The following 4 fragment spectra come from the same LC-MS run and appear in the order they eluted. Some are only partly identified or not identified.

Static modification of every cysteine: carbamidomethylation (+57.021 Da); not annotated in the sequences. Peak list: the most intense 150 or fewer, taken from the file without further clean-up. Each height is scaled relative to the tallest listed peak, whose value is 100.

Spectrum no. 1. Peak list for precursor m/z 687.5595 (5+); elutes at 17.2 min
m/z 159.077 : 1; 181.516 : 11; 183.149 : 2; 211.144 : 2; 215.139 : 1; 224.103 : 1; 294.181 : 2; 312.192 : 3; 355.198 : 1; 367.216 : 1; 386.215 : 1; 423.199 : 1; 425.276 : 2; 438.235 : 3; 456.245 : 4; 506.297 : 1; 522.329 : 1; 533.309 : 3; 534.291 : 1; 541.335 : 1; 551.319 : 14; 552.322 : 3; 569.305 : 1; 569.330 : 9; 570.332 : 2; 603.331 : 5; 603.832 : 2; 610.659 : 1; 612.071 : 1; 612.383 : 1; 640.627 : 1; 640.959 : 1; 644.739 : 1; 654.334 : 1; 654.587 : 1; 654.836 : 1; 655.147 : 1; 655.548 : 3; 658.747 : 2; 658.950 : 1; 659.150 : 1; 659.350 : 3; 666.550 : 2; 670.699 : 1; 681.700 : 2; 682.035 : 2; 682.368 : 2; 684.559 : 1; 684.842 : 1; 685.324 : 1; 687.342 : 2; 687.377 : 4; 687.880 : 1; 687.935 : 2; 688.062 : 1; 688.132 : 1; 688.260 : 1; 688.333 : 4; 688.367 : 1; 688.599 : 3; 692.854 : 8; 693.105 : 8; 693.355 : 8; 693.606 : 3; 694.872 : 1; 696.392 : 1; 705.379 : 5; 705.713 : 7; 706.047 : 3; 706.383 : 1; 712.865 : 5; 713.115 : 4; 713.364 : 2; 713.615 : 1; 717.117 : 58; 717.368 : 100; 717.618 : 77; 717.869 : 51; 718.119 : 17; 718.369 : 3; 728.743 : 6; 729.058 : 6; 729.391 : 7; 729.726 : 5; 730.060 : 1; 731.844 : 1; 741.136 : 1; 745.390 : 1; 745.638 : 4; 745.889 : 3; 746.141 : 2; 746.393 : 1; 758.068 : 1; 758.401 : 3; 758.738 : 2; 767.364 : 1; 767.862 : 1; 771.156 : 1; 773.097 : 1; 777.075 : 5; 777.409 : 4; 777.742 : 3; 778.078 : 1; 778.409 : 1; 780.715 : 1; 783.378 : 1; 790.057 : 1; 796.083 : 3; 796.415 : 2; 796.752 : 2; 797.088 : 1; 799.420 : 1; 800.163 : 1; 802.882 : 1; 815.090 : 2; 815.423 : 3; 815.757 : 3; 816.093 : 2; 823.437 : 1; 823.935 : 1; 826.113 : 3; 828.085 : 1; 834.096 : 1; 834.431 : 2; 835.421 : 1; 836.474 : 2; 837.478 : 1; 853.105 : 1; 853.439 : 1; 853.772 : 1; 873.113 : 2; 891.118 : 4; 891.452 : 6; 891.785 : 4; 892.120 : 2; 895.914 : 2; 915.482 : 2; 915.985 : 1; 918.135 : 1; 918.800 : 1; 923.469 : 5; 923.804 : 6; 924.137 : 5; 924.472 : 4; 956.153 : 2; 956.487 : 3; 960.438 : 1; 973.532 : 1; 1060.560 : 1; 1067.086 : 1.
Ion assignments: 386.215 (y4+) | 612.383 (y6+ +LL) | 836.474 (y8+ +SH) | 973.532 (y9+ +H) | 1060.560 (y10+ +S) | 694.872 (y13++ +SLQ) | 915.482 (y18++) | 610.659 (y18+++) | 681.700 (y20+++ +GR) | 705.379 (y21+++ +A) | 729.058 (y22+++ +A) | 758.068 (y23+++ +S) | 777.075 (y24+++ +G) | 796.083 (y25+++ +G) | 815.090 (y26+++ +G) | 834.096 (y27+++ +G) | 853.105 (y28+++ +G) | 891.118 (y30+++ +GG) | 658.747 (y36^5) | 355.198 (b4+) | 456.245 (b5+ +T) | 569.330 (b6+ +L) | 923.469 (b23++) | 224.103 (b3-H2O+) | 438.235 (b5-H2O+) | 551.319 (b6-H2O+) | 541.335 (a6+) | 552.322 (b6-H2O+ isotope) | 570.332 (b6+ isotope) | 658.950 (y36^5 isotope) | 659.150 (y36^5 2nd isotope) | 659.350 (y36^5 3rd isotope) | 682.035 (y20+++ isotope) | 682.368 (y20+++ 2nd isotope) | 705.713 (y21+++ isotope) | 706.047 (y21+++ 2nd isotope) | 706.383 (y21+++ 3rd isotope) | 729.391 (y22+++ isotope) | 729.726 (y22+++ 2nd isotope) | 730.060 (y22+++ 3rd isotope) | 758.401 (y23+++ isotope) | 758.738 (y23+++ 2nd isotope) | 777.409 (y24+++ isotope) | 777.742 (y24+++ 2nd isotope) | 778.078 (y24+++ 3rd isotope) | 796.415 (y25+++ isotope) | 796.752 (y25+++ 2nd isotope) | 797.088 (y25+++ 3rd isotope) | 815.423 (y26+++ isotope) | 815.757 (y26+++ 2nd isotope) | 816.093 (y26+++ 3rd isotope) | 834.431 (y27+++ isotope) | 837.478 (y8+ isotope) | 853.439 (y28+++ isotope) | 853.772 (y28+++ 2nd isotope) | 891.452 (y30+++ isotope) | 891.785 (y30+++ 2nd isotope) | 892.120 (y30+++ 3rd isotope) | 915.985 (y18++ isotope)
Leading candidate: GSPLTLPPGGGGGGGSAAGRPGSSLSLQSHSHLLGPGR (confidence 99%)

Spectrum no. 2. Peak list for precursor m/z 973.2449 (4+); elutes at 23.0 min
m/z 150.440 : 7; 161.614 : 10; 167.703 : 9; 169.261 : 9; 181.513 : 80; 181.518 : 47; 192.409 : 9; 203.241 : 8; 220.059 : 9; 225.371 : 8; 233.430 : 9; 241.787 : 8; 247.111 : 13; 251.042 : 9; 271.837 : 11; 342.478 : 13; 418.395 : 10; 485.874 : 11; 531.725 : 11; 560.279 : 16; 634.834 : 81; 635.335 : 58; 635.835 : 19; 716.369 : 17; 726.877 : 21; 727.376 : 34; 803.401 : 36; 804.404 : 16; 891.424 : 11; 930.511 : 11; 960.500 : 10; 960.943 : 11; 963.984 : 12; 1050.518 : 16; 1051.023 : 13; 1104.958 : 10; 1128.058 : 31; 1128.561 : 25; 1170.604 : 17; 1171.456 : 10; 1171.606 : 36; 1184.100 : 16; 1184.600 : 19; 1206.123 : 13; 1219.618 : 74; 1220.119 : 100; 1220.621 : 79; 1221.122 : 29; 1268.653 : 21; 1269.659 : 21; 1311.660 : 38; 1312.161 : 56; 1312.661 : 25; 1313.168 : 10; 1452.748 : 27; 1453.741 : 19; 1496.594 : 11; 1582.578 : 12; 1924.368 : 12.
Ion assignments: 560.279 (y5+) | 716.369 (y7+ +GV) | 803.401 (y8+ +S) | 1171.606 (y12+) | 1268.653 (y13+ +P) | 634.834 (y13++) | 1452.748 (y15+ +PS) | 726.877 (y15++) | 1050.518 (b21++) | 1184.100 (b24++ +PGL) | 1219.618 (b25++ +A) | 1311.660 (b27++ +PS) | 635.335 (y13++ isotope) | 635.835 (y13++ 2nd isotope) | 727.376 (y15++ isotope) | 804.404 (y8+ isotope) | 1051.023 (b21++ isotope) | 1184.600 (b24++ isotope) | 1220.119 (b25++ isotope) | 1220.621 (b25++ 2nd isotope) | 1221.122 (b25++ 3rd isotope) | 1269.659 (y13+ isotope) | 1312.161 (b27++ isotope) | 1312.661 (b27++ 2nd isotope) | 1313.168 (b27++ 3rd isotope) | 1453.741 (y15+ isotope)
Leading candidate: SSATSIADGDEGRQRPASLLSPGLAPSPPASISGVSPNSR (confidence 60%)

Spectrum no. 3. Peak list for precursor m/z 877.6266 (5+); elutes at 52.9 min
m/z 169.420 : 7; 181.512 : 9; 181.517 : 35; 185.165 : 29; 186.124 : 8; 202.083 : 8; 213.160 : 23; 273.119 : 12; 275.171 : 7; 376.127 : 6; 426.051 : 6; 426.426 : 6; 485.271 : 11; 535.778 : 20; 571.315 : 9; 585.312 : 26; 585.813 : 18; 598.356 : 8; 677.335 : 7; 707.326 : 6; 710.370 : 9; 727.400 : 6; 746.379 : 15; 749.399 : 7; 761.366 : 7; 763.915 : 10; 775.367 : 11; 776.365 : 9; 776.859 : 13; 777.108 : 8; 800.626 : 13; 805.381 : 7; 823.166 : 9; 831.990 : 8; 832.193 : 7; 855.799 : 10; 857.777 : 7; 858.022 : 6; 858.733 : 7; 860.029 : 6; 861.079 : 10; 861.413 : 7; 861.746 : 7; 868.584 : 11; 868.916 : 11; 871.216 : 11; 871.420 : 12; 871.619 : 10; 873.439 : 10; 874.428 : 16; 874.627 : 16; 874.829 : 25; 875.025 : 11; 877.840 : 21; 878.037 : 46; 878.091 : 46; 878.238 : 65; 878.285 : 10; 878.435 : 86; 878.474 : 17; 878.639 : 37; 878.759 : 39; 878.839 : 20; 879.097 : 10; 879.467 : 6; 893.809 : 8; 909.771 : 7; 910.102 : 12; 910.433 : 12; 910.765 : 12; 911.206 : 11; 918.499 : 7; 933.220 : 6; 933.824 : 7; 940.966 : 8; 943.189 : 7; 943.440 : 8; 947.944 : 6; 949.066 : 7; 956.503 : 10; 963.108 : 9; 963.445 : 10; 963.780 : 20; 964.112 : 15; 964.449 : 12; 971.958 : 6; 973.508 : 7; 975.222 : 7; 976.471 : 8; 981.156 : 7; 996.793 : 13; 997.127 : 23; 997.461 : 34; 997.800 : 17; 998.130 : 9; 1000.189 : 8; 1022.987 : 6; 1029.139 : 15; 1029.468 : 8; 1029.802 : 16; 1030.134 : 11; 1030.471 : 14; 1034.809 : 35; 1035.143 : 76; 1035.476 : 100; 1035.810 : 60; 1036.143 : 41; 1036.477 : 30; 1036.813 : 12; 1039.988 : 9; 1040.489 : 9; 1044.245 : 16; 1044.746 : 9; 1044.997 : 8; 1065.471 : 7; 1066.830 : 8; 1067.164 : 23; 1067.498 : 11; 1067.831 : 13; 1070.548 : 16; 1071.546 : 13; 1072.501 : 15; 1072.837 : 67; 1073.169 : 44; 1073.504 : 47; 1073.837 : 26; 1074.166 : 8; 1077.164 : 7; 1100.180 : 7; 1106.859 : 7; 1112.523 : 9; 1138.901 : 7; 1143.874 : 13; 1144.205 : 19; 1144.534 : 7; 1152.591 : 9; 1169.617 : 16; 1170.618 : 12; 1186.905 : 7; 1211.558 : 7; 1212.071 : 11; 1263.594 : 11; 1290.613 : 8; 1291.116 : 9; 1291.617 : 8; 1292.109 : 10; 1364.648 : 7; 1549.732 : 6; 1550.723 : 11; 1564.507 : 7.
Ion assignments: 275.171 (y2+ +QK) | 1065.471 (y8+) | 1549.732 (y12+) | 775.367 (y12++) | 1290.613 (y21++) | 909.771 (y22+++ +F) | 963.108 (y23+++ +C) | 996.793 (y24+++ +T) | 1034.809 (y25+++ +N) | 1072.501 (y26+++ +I) | 213.160 (b2+ +IV) | 485.271 (b5+ +SNA) | 598.356 (b6+ +L) | 727.400 (b7+ +E) | 956.503 (b9+ +TQ) | 1070.548 (b10+ +N) | 1169.617 (b11+ +V) | 710.370 (b7-NH3+) | 1152.591 (b11-NH3+) | 185.165 (a2+) | 273.119 (int SNA) | 376.127 (int NTC) | 910.102 (y22+++ isotope) | 910.433 (y22+++ 2nd isotope) | 910.765 (y22+++ 3rd isotope) | 963.445 (y23+++ isotope) | 963.780 (y23+++ 2nd isotope) | 964.112 (y23+++ 3rd isotope) | 997.127 (y24+++ isotope) | 997.461 (y24+++ 2nd isotope) | 997.800 (y24+++ 3rd isotope) | 1035.143 (y25+++ isotope) | 1035.476 (y25+++ 2nd isotope) | 1035.810 (y25+++ 3rd isotope) | 1071.546 (b10+ isotope) | 1170.618 (b11+ isotope) | 1291.116 (y21++ isotope) | 1291.617 (y21++ 2nd isotope) | 1292.109 (y21++ 3rd isotope) | 1550.723 (y12+ isotope)
Leading candidate: IVSNALETQNVINTCFGNELMKNMLPHLHEQLEMCQK (confidence 90%)

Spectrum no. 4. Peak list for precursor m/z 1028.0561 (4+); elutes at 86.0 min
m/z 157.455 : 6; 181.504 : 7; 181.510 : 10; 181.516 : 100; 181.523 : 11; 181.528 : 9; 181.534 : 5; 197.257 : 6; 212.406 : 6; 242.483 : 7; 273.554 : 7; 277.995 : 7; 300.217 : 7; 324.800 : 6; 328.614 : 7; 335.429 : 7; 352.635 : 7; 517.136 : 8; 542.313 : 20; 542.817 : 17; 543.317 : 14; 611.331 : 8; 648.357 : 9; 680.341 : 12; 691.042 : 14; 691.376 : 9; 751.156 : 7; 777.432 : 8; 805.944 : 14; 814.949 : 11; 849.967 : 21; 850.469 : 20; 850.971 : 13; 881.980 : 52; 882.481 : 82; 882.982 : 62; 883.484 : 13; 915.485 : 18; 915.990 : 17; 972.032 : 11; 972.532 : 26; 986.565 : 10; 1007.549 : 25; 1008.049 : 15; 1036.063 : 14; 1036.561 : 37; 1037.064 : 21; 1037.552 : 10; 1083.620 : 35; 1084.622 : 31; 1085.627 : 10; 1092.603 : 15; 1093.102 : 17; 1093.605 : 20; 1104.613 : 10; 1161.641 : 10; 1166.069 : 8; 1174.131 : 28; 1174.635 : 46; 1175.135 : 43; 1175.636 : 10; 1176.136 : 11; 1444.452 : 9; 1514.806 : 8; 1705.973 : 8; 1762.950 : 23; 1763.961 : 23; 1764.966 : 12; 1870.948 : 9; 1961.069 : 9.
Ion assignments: 986.565 (y8+) | 1083.620 (y9+ +P) | 542.313 (y9++) | 1762.950 (y15+) | 881.980 (y15++) | 1104.613 (b10+) | 1514.806 (b14+) | 849.967 (b16++ +LA) | 915.485 (b17++ +M) | 972.032 (b18++ +L) | 648.357 (b18+++) | 1007.549 (b19++ +A) | 1036.063 (b20++ +G) | 691.042 (b20+++) | 1092.603 (b21++ +L) | 1174.131 (b22++ +Y) | 805.944 (b15-NH3++) | 680.341 (int PPGWEL) | 542.817 (y9++ isotope) | 543.317 (y9++ 2nd isotope) | 691.376 (b20+++ isotope) | 850.469 (b16++ isotope) | 850.971 (b16++ 2nd isotope) | 882.481 (y15++ isotope) | 882.982 (y15++ 2nd isotope) | 883.484 (y15++ 3rd isotope) | 915.990 (b17++ isotope) | 1008.049 (b19++ isotope) | 1084.622 (y9+ isotope) | 1085.627 (y9+ 2nd isotope) | 1093.102 (b21++ isotope) | 1093.605 (b21++ 2nd isotope) | 1174.635 (b22++ isotope) | 1175.135 (b22++ 2nd isotope) | 1175.636 (b22++ 3rd isotope) | 1763.961 (y15+ isotope) | 1764.966 (y15+ 2nd isotope)
Leading candidate: NRPADNPLIIHVSSLAMLAGLYPPGWELPPIYEPVLR (confidence 90%)

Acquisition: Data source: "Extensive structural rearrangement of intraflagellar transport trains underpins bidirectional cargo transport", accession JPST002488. Biological source: Chlamydomonas reinhardtii. Cleaved with trypsin. Instrument for these spectra: Orbitrap Eclipse.